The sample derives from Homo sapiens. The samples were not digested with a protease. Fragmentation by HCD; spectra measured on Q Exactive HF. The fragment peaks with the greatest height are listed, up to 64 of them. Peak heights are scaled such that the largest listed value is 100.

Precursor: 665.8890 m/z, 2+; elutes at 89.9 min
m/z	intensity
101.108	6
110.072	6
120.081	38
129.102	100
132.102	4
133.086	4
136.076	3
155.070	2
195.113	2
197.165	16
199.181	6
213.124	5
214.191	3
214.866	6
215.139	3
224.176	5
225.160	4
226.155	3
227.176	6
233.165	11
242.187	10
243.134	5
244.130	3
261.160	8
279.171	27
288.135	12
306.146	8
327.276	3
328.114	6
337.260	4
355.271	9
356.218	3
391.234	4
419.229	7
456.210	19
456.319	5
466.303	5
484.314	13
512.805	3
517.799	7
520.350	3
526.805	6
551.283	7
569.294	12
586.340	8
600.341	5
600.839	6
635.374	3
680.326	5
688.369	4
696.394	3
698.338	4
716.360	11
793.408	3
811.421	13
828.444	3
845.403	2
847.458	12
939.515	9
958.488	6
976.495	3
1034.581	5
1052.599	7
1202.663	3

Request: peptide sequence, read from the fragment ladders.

With m/z 665.8890 and charge 2+, the precursor has a neutral mass of 1329.763 Da.

y series, C-terminal end first, starting from the mass of water plus a proton (19.018):
y1 132.102: +113.084 = L/I
y2 279.171: +147.069 = F
y4 520.350: +241.179 = a gap (could be K + L/I, in either order)
y5 635.374: +115.024 = D
y7 847.458: +212.084 = a gap (could be D + P, in either order)
y8 976.495: +129.037 = E
y10 1202.663: +226.168 = a mass that would fit L/I + L/I
MH+ exceeds the last y ion by 128.11, corresponding to K

Start at 1.007 (a proton) and follow the b series from the N-terminus:
b2 242.187: +241.180 = a gap (could be K + L/I, in either order)
b3 355.271: +113.084 = L/I
b4 484.314: +129.043 = E
b6 696.394: +212.080 = a gap (could be D + P, in either order)
b7 811.421: +115.027 = D
b8 939.515: +128.094 = K
b9 1052.599: +113.084 = L/I
Delta mass, final b ion to full peptide (MH+ minus water): 260.16 = a gap (could be F + L/I, in either order)

b 242.187 plus y 1202.663 differs from the neutral mass plus two protons by 113.07 = L/I

What the steps support is KLLE{212.080}DKLFL; they leave the rest open. Read L as L or I.

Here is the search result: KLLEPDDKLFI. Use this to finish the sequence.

212.080 Da is PD, whose residues add up to 212.080.
The peptide's calculated mass is 1329.754 Da.

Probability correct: 0.99
Peak labels: 120.081 -> Imm-F; 279.171 -> y2; 456.210 -> PDDK internal; 484.314 -> b4; 811.421 -> b7; 569.294 -> PDDKL internal; 847.458 -> y7; 716.360 -> PDDKLF internal; 242.187 -> b2; 939.515 -> b8; 355.271 -> b3; 261.160 -> y2-H2O; 517.799 -> b9-H2O 2+; 1052.599 -> b9; 227.176 -> LL internal; 101.108 -> a1; 526.805 -> b9 2+; 328.114 -> PDD internal; 600.839 -> b10 2+ iso1; 199.181 -> LL-CO internal; 958.488 -> y8-H2O; 466.303 -> b4-H2O; 1034.581 -> b9-H2O; 600.341 -> b10 2+; 224.176 -> b2-H2O; 456.319 -> a4; 243.134 -> LE internal; 337.260 -> b3-H2O; 132.102 -> y1; 225.160 -> b2-NH3; 793.408 -> b7-H2O; 214.191 -> a2; 244.130 -> DK internal; 635.374 -> y5; 520.350 -> y4; 327.276 -> a3; 696.394 -> b6; 356.218 -> LLE internal; 976.495 -> y8; 215.139 -> LE-CO internal; 1202.663 -> y10